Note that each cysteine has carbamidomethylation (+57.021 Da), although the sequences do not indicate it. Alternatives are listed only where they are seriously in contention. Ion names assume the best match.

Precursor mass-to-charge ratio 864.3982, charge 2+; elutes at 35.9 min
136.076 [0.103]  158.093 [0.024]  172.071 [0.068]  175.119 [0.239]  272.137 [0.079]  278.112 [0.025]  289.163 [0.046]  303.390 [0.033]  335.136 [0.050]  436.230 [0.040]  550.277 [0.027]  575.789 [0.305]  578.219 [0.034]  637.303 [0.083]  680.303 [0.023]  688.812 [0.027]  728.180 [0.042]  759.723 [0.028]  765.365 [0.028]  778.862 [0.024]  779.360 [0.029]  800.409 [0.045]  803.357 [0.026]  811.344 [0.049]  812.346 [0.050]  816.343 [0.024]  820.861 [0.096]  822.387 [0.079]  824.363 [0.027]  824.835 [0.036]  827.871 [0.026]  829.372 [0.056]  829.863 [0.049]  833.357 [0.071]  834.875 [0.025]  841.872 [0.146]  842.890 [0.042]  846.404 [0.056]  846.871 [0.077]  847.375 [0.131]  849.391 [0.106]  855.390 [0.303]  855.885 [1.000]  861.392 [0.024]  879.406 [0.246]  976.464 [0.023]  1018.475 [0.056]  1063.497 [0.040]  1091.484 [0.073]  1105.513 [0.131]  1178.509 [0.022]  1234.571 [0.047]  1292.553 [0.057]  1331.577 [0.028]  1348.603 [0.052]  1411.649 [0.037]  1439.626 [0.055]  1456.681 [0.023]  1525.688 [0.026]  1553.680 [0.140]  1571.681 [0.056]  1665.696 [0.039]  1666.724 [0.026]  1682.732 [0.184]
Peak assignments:
- 136.076: Y immonium
- 158.093: y1-NH3
- 172.071: b2
- 175.119: y1
- 272.137: y2-NH3
- 278.112: internal-NY
- 289.163: y2
- 335.136: b3
- 436.230: y3
- 550.277: y4
- 575.789: y10²⁺
- 578.219: b5
- 637.303: y5
- 688.812: y12-NH3²⁺
- 765.365: y6
- 778.862: y13²⁺
- 779.360: y13²⁺+i
- 822.387: y7
- 849.391: b7
- 855.390: parent-H2O²⁺
- 855.885: parent-NH3²⁺
- 861.392: y8-H2O
- 879.406: y8
- 1063.497: a10
- 1091.484: b10
- 1178.509: b11
- 1292.553: b12
- 1439.626: b13
- 1553.680: b14
First choice: GNYNESR(me2)GGQSNFNR
Estimated probability: 65%
Observed mass: 1726.782 Da

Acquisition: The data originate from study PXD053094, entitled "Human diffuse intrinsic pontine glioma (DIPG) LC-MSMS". Taxonomy: Homo sapiens. Conditions of this sample: material: anti-Flag immunoprecipitate from whole-cell lysate; extract: Flag affinity pull-down, SDS-PAGE gel bands. Enzyme used for proteolysis: trypsin. MS/MS on Q Exactive HF, fragmentation by HCD.